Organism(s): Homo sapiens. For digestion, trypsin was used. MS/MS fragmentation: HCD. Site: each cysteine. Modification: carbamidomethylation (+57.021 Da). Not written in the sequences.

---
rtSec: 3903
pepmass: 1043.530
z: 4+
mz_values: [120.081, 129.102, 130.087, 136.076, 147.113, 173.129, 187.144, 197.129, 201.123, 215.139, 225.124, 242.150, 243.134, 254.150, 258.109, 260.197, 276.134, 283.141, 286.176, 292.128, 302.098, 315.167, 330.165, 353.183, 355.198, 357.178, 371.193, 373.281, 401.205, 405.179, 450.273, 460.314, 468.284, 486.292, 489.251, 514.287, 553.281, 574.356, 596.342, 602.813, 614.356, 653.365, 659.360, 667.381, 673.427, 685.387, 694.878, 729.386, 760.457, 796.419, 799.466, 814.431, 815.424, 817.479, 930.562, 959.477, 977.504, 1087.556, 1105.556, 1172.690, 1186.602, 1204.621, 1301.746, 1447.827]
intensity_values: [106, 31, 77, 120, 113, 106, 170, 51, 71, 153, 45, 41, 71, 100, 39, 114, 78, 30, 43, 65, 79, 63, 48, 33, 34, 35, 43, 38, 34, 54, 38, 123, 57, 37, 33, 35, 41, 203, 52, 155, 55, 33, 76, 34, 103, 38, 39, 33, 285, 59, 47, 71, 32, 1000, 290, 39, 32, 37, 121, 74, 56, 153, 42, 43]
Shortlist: {"TLASLQAEYQVLASLELQDGEDEGYFQELLGSVNSLLK": "99%"}
Intensity explained: 87%; Backbone bonds with an ion: 20 of 37; Organism: Homo sapiens; Residues whose order the peaks leave open: T1-L2, S4-L5, L12-Y25, F26-Q27, E28-L29
Labelled peaks:
imm F	120.081
y1-H2O+	129.102
y1-NH3+	130.087
imm Y	136.076
y1+	147.113
int(SL-CO)	173.129
y3++	187.144
b2-H2O+	197.129
int(SL)	201.123
b2+	215.139
int(LE-H2O)	225.124
int(LQ)	242.150
int(LE)	243.134
int(QE)	258.109
y2+	260.197
int(FQ)	276.134
b3+	286.176
int(YQ)	292.128
int(DGE)	302.098
int(NSL)	315.167
int(SLE)	330.165
int(ELQ-H2O)	353.183
b4-H2O+	355.198
int(LQD)	357.178
int(ELQ)	371.193
y3+	373.281
int(ASLE)	401.205
int(FQE)	405.179
y4+	460.314
b5-H2O+	468.284
b5+	486.292
y5+	574.356
b6-H2O+	596.342
b6+	614.356
b7-H2O+	667.381
y6+	673.427
b7+	685.387
y7+	760.457
b8-H2O+	796.419
y8-H2O+	799.466
b8+	814.431
y8+	817.479
y9+	930.562
b9-H2O+	959.477
b9+	977.504
b10+	1105.556
y11+	1172.690
b11-H2O+	1186.602
b11+	1204.621
y13+	1447.827